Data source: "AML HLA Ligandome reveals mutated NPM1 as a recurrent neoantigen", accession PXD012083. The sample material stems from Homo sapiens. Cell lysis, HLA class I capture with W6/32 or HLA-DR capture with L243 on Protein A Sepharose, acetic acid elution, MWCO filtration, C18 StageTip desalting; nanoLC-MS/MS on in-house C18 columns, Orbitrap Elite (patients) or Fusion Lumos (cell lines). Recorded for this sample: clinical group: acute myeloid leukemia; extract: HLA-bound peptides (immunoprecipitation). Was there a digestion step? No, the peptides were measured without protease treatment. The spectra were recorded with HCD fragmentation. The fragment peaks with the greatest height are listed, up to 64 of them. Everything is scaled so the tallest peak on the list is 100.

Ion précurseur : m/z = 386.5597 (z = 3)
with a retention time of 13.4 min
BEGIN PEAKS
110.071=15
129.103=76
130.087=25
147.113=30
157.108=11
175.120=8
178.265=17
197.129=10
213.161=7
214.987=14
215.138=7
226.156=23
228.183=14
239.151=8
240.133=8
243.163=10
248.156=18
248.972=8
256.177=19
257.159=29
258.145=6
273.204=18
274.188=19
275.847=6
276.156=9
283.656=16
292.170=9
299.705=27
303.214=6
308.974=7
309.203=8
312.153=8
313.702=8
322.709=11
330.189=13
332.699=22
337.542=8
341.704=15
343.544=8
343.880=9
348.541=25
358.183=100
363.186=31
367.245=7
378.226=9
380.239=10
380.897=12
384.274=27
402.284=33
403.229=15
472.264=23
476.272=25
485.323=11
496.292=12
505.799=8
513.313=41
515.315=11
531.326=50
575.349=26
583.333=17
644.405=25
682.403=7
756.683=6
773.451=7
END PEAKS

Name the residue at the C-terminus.
Lysine [K].

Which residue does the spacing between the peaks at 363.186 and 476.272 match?
Measured gap 113.086 versus residue mass 113.084: a match to leucine or isoleucine (L/I).

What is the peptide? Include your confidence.
RSNPKVLSEK (prob. 0.99)

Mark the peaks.
129.103 is y1-H2O; 130.087 is y1-NH3; 147.113 is y1; 258.145 is y2-H2O; 276.156 is y2; 283.656 is b5-NH3(2+); 292.170 is b5(2+); 330.189 is a3; 332.699 is b6-H2O(2+); 341.704 is b6(2+); 358.183 is b3; 363.186 is y3; 476.272 is y4; 575.349 is y5; 583.333 is b5; 682.403 is b6
Likely co-fragmented peptide: RVKELEVRK, charge 3, m/z 386.24; its peaks: 256.177 is b2; 303.214 is y2; 384.274 is b3; 402.284 is y3; 513.313 is b4; 531.326 is y4; 773.451 is y6